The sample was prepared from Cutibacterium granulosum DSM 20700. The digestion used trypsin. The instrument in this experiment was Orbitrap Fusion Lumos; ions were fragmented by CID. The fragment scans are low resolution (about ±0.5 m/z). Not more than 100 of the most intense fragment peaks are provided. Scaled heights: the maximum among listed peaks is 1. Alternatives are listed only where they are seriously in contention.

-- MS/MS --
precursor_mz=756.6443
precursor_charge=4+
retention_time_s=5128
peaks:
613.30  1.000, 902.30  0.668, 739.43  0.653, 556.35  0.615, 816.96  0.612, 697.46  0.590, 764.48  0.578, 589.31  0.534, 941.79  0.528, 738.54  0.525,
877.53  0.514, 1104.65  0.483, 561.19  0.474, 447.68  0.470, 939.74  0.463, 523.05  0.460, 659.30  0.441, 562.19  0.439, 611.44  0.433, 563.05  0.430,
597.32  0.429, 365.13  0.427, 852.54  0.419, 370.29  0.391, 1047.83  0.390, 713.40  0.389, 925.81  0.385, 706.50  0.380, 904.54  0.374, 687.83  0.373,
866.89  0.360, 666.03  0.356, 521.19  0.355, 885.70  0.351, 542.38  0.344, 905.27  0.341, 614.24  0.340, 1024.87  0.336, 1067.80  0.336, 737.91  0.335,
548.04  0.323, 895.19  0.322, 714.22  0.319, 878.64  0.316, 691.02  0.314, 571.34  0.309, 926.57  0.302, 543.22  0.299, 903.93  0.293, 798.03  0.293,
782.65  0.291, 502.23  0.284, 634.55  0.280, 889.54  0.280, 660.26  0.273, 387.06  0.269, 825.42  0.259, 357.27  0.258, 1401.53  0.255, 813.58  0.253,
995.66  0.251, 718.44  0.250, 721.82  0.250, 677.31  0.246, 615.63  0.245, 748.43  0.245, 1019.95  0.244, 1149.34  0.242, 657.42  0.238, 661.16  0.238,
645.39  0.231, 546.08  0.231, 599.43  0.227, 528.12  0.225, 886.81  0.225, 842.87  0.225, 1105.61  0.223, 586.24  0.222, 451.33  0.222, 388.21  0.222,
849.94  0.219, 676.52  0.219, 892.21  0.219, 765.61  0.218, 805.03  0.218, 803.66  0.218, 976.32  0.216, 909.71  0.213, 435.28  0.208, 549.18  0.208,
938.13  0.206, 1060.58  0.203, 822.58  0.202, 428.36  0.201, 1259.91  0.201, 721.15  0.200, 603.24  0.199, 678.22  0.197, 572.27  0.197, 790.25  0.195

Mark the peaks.
| m/z | ion |
|---|---|
| 902.30 | y17^2 |
| 816.96 | y15^2 |
| 764.48 | y6 |
| 877.53 | y7 |
| 1104.65 | y10 |
| 659.30 | b6 |
| 611.44 | b12^2 |
| 365.13 | y3 |
| 852.54 | y16^2 |
| 1047.83 | y9 |
| 1024.87 | b21^2 |
| 878.64 | y7 13C |
| 903.93 | b18^2 |
| 798.03 | b24^3 |
| 502.23 | y4 |
| 1105.61 | y10 13C |
| 765.61 | y6 13C |
| 603.24 | b18^3 |

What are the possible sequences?
AHLAEHPHTGAVVAPNFGIGAVLMMHFAK (confidence 0.99)

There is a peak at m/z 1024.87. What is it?
At m/z 1024.87: b21^2, corresponding to the first 21 residues (AHLAEHPHTGAVVAPNFGIGA), charge 2+.

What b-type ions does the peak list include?
b6, b12, b18, b21 and b24.